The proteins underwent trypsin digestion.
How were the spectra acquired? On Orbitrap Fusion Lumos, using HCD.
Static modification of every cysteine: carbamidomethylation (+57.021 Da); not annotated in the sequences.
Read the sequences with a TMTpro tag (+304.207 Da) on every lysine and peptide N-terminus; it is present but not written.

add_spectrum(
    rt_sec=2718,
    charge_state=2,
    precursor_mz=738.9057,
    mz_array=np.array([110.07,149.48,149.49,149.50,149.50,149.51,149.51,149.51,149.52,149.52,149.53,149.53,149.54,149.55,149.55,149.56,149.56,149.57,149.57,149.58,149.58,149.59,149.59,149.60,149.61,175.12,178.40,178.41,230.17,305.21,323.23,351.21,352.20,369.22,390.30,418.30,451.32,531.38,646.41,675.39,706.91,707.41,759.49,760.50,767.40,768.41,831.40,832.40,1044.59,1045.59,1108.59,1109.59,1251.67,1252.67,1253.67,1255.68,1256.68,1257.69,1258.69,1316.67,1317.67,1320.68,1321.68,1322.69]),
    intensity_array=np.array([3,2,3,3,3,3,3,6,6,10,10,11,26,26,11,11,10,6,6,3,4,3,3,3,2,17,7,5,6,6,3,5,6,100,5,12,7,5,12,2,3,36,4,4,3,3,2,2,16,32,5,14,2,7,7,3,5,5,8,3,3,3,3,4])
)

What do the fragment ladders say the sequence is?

The precursor appears at m/z 738.9057 with charge 2+; its neutral mass is 1475.797 Da.

In the y series, reading runs from the C-terminus and begins at water plus a proton (19.018):
y1 175.12: +156.10 = R
y3 369.22: +194.10 = possibly G + H, or P + P
y ion 831.40: +462.18 = an unresolved gap
Spacing between the final y ion and MH+: 645.40 = an unresolved gap

In the b series, reading runs from the N-terminus and begins at a proton (1.007):
b1 418.30: +417.29 = L/I with the terminal +304.21
b2 531.38: +113.08 = L/I
b3 646.41: +115.03 = D
b4 759.49: +113.08 = L/I
b ion 1108.59: +349.10 = an unresolved gap
MH+ less water exceeds the last b ion by 350.20, corresponding to an unresolved gap

From these steps alone: LLDL(349.10 Da)(194.10 Da)R. Mass does not tell L from I, so L stands for either.

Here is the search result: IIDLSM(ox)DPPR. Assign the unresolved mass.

Gap 349.10 -> SM(ox)D (349.094)
Gap 194.10 -> PP (194.106)
Total: 1475.798 Da calculated, 1475.797 Da from the precursor.

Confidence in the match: high, 99%
Peak identities: 175.12 -> y1, 305.21 -> whole tag, 351.21 -> y3-18, 352.20 -> y3-17, 369.22 -> y3, 390.30 -> a1, 418.30 -> b1, 531.38 -> b2, 646.41 -> b3, 706.91 -> p-64^2, 759.49 -> b4, 767.40 -> y7-64, 831.40 -> y7, 832.40 -> y7 13C, 1044.59 -> b7-64, 1108.59 -> b7